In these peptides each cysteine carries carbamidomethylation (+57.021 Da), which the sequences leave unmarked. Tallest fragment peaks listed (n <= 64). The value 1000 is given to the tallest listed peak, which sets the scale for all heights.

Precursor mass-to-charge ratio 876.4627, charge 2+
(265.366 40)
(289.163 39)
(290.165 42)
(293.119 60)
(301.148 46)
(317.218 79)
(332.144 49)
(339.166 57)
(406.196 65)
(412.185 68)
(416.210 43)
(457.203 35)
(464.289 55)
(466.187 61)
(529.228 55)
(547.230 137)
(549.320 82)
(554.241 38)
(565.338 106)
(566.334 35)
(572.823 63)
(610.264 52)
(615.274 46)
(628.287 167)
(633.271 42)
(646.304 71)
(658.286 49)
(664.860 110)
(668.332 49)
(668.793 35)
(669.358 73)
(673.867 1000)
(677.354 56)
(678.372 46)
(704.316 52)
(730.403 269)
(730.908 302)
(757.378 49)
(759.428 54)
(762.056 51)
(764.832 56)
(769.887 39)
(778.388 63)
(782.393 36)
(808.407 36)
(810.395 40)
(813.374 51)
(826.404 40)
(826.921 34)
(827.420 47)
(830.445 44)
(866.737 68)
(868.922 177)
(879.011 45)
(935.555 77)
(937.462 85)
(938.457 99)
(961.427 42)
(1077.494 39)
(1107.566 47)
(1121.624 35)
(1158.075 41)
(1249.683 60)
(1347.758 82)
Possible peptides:
- EYLPEGQSGIITFGLK: 99%
Modified residues: none
Chemical formula: C81H126N18O25
Monoisotopic mass: 1750.9142 Da
Explained intensity: 43%
Cleavages seen: 8 of 15
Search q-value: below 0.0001
From protein: O-acetylhomoserine/O-acetylserine sulfhydrylase (NU08_1089, A0A444W3F8)
Residues: 331-346
Neutral mass: 1750.911 Da
Peak identities: y3 317.218, y4 464.289, y5 565.338, y9 935.555, y12 1249.683, y13^2 673.867, y14^2 730.403, b3 406.196, b9 961.427, y13-18^2 664.860, internal-PEGQ 412.185, y14^2+i 730.908

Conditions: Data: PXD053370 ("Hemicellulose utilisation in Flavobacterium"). Source species: Flavobacterium sp. F52. Sample details: strain: DSM2064 (UW101); material: whole cells; medium: minimal A medium with xyloglucan. Digest: trypsin. Instrument | Orbitrap Fusion.